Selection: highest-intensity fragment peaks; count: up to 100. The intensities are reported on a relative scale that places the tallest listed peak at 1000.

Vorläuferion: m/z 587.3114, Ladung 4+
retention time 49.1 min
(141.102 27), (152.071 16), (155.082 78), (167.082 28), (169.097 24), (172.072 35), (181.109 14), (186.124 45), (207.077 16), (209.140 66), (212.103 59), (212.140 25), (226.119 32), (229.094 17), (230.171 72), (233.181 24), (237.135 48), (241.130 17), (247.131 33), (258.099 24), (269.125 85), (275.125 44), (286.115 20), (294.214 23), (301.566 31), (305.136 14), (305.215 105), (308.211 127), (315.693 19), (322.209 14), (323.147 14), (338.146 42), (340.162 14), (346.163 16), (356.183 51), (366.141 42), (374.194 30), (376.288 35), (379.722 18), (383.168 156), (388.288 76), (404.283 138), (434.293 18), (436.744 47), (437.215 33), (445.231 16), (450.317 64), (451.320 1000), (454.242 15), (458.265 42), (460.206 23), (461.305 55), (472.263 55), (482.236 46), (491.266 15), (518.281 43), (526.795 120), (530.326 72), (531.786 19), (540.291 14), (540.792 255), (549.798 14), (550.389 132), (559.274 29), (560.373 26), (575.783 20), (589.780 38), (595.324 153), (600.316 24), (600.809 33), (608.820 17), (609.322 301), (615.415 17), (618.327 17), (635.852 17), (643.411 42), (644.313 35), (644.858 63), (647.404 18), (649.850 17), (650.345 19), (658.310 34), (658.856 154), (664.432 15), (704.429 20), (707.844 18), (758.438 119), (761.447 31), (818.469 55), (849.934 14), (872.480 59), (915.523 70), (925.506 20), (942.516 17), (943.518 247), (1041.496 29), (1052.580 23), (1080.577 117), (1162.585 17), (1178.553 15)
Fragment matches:
m/z 451.32: y1
m/z 609.32: b9-H3PO4++
m/z 540.79: b8-H3PO4++
m/z 943.52: b7-H3PO4
m/z 383.17: int. PGGGN
m/z 658.86: b10-H3PO4++
m/z 404.28: b1
m/z 550.39: y2
m/z 758.44: b5-H3PO4
m/z 1080.58: b8-H3PO4
m/z 305.22: cleaved tag
m/z 269.13: int. PGGG
m/z 155.08: int. PG
m/z 530.33: b3-H3PO4
m/z 915.52: y7-NH3
m/z 209.14: int. HV-CO
m/z 644.86: y10-NH3++
m/z 212.10: int. PGG
m/z 872.48: b6-H3PO4
m/z 461.31: b2
m/z 818.47: y6-NH3
m/z 237.14: int. HV
m/z 482.24: int. PGGGNV
m/z 275.13: int. HH
m/z 458.27: y7-NH3++
m/z 643.41: b4-H3PO4
m/z 589.78: b8++
m/z 172.07: int. GN
m/z 376.29: a1
m/z 658.31: b9++
m/z 247.13: int. HH-CO
m/z 761.45: y5-NH3
m/z 374.19: int. HHV
m/z 1041.50: b7
m/z 460.21: int. NAHH
m/z 704.43: y4-NH3
m/z 286.12: int. GGGN
m/z 434.29: y1-NH3
m/z 647.40: y3-NH3
m/z 707.84: b10++
m/z 229.09: int. GGN
m/z 445.23: int. AHHV
m/z 346.16: int. AHH
m/z 664.43: y3
m/z 1178.55: b8
m/z 849.93: b15-H3PO4++
m/z 323.15: int. NAH
Proposed peptides:
1. (tmtpro)-VGS(ph)LDNAHHVPGGGNVK(tmtpro) [99%]
Modified residues: a TMTpro tag on the N-terminus, phosphorylation on S3 and a TMTpro tag on K17 | Bond coverage: 9 of 16 | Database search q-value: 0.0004 | Taxon: Mus musculus | Measured neutral mass: 2345.216 Da | Residues the ladder does not order: S3-A7, P11-G14

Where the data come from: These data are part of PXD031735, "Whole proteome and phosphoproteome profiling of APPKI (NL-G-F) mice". The sample material stems from Mus musculus. Recorded for this sample: material: brain. Proteolytic enzyme: trypsin. The spectra come from Q Exactive HF, and fragmentation was by HCD.